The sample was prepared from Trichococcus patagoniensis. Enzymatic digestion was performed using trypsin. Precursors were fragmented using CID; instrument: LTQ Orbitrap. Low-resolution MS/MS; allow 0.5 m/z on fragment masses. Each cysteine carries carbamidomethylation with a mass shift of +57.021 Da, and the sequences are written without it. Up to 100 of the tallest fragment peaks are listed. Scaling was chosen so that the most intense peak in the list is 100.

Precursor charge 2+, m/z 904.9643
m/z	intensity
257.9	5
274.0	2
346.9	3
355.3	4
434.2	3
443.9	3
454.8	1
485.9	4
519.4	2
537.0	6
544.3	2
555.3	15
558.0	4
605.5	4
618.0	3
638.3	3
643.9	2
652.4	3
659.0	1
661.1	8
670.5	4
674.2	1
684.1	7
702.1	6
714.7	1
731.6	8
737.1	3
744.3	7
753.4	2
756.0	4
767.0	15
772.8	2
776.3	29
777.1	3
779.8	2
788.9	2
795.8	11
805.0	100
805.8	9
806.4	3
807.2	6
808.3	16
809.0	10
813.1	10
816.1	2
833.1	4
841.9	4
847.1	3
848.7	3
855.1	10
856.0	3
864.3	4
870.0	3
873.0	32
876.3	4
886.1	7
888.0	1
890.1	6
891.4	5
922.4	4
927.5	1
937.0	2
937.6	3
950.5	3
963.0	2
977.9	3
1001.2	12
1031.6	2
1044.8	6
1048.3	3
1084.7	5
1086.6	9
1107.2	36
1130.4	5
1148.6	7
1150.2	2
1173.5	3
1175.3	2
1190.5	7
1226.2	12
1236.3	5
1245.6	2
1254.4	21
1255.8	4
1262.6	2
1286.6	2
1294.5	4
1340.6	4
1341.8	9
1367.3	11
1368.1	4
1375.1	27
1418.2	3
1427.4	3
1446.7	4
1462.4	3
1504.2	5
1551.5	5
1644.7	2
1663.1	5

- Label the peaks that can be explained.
  y3 (346.9) | b6-H2O (537.0) | b6 (555.3) | y6 (661.1) | b7 (702.1) | y14 2+ (776.3) | y15-H2O 2+ (795.8) | y15 2+ (805.0) | y7 (808.3) | y16 2+ (855.1) | b10 (1001.2) | y10 (1107.2) | b11-H2O (1130.4) | b11 (1148.6) | y11 (1254.4) | y12 (1367.3) | y14 (1551.5) | b16-H2O (1644.7)

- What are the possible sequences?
  VTGPSLM(+15.99)GEIFNISAEK, probability 99%

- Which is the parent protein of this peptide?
  N-acetylglucosaminyldiphosphoundecaprenol N-acetyl-beta-D-mannosaminyltransferase (C8U37_10236, A0A2T5IQ26), residues 120 to 136.

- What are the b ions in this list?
  b6, b7, b10 and b11.

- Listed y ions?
  y3, y6, y7, y10, y11, y12, y14, y15 and y16.